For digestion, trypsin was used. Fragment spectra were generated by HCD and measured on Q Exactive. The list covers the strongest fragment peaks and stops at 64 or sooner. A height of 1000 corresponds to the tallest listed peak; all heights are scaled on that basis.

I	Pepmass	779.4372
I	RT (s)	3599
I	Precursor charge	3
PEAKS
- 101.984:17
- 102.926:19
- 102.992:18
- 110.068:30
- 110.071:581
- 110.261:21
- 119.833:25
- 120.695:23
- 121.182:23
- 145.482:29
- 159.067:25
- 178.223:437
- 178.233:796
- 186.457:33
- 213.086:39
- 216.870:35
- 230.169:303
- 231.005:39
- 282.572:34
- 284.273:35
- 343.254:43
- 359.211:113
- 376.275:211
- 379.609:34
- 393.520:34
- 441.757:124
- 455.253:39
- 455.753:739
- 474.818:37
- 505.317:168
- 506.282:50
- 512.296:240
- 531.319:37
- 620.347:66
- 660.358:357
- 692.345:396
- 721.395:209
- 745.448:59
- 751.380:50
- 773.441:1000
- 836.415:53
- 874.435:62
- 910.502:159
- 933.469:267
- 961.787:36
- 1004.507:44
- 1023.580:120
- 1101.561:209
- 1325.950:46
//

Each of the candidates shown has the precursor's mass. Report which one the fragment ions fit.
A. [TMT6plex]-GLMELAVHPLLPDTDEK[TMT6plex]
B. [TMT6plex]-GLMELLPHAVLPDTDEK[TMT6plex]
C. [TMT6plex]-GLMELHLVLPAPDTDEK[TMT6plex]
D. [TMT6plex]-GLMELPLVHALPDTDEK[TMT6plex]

Answer C: [TMT6plex]-GLMELHLVLPAPDTDEK[TMT6plex].

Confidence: 98%
Peak labels: b5 773.441, b6 2+ 455.753, immonium H 110.071, b4 660.358, intact tag 230.169, y6 933.469, b7 2+ 512.296, y1 376.275, y4 721.395, y8 1101.561, y2 505.317, b6 910.502, b7 1023.580, y3 620.347, a5 745.448, y5 836.415, y7 1004.507, int. PD 213.086, b3 531.319